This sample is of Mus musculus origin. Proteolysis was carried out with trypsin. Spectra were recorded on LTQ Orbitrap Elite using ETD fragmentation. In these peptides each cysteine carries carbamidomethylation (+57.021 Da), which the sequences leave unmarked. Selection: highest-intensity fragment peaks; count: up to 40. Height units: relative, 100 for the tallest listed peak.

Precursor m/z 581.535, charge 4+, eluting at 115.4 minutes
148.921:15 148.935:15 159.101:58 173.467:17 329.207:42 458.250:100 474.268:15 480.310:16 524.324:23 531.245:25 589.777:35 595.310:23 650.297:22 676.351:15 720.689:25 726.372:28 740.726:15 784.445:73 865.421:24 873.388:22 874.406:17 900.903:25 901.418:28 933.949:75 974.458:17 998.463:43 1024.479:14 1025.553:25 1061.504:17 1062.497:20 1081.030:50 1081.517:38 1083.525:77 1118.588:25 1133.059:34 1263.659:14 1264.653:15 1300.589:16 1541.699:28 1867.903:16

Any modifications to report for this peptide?
Yes. To be listed: oxidation on M5.

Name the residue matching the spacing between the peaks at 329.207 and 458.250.
A residue mass of 129.043, that of glutamate (E), matches the observed gap of 129.043.

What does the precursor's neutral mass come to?
2322.111 Da, which is the difference m/z − 1.00728 multiplied by 4.

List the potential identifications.
FLFVM[Oxidation]LGPSHTSTDYHELGR, firm, 99%

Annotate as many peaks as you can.
z4 458.250
c19(2+) 1083.525
c16(2+) 933.949
c6 784.445
z1 159.101
c17(2+) 998.463
z3 329.207
z14+H 1541.699
c13(2+) 726.372
z16(2+) 900.903
z9(2+) 531.245
z19(3+) 720.689
c9 1025.553
c15(2+) 865.421
c4 524.324
z5 595.310
z11(2+) 650.297
z7+H 874.406
z8 974.458
z11+H 1300.589
c11 isotope 1264.653
y4 474.268
c11 1263.659

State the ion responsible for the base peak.
m/z: 458.250 | Ion: z4 | Description: the last 4 residues (ELGR), charge 1+

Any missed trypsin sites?
Missed sites: 0.

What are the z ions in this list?
z1, z3, z4, z5, z8, z9, z11, z16 and z19.

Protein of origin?
Anion exchange protein 3 (Slc4a3, P16283), residues 553 to 572.